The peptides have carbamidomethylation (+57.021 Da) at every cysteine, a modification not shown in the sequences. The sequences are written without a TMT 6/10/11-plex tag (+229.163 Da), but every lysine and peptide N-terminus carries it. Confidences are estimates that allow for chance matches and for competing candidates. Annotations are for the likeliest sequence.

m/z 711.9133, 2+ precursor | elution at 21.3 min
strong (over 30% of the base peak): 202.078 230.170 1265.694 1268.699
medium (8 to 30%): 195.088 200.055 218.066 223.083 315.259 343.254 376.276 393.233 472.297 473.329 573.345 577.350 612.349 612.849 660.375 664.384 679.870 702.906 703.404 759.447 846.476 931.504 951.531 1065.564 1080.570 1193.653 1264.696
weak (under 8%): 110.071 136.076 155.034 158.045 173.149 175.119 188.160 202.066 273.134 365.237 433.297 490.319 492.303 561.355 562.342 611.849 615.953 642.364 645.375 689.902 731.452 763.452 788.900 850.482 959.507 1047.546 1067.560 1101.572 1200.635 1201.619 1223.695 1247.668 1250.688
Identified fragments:
376.276,y1
490.319,y2
577.350,y3
664.384,y4
763.452,y5
850.482,y6
951.531,y7
1080.570,y8
343.254,b1
472.297,b2
573.345,b3
660.375,b4
759.447,b5
846.476,b6
1047.546,b8
642.364,b4-H2O
315.259,a1
731.452,a5
702.906,precursor-H2O++
703.404,precursor-NH3++
230.170,intact tag
Putative IDs:
1. LETSVSSNK: secure, 99%
Mods: only the fixed ones
Monoisotopic mass: 1421.8132 Da
Precursor error: -0.8 ppm
Share of listed intensity explained: 40%
Cleavages seen: 8 of 8
Termini: one end was not made by the enzyme
Order taken from the database: none

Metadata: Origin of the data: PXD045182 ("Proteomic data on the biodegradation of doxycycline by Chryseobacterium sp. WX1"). The sample analysed here came from Chryseobacterium sp. P567. Conditions of this sample: strain: WX1; material: cells; time: 24 h; medium: doxycycline degradation medium. Digest: trypsin. The peptide ions were fragmented by HCD; the mass spectrometer was Orbitrap Exploris 480.